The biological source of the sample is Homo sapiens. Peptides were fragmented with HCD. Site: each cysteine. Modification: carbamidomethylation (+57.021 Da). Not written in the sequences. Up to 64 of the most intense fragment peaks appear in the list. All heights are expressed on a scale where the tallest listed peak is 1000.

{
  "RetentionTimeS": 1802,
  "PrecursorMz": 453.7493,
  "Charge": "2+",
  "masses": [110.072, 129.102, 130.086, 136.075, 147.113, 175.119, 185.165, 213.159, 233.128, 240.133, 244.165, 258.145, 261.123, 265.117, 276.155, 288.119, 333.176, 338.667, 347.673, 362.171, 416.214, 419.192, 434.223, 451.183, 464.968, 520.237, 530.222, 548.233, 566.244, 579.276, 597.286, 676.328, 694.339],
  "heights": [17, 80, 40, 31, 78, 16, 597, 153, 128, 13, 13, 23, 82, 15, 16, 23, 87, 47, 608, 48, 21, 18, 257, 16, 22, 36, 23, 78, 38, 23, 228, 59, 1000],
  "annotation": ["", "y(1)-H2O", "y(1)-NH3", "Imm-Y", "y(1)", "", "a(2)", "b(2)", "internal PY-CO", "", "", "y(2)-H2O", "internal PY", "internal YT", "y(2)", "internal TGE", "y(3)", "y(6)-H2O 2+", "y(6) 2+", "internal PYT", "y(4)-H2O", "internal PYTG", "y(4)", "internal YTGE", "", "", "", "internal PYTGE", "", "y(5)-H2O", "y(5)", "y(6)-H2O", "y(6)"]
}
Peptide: LVPYTGEK
Match probability: 99%
Competing matches: none
Formula: C42H67N9O13 | Explained intensity: 95% | Source protein: Tropomodulin-1 (TMOD1, P28289) | Location: 84-91 | Organism: Homo sapiens | Precursor neutral mass: 905.484 Da | Order not shown by the fragments: L1-V2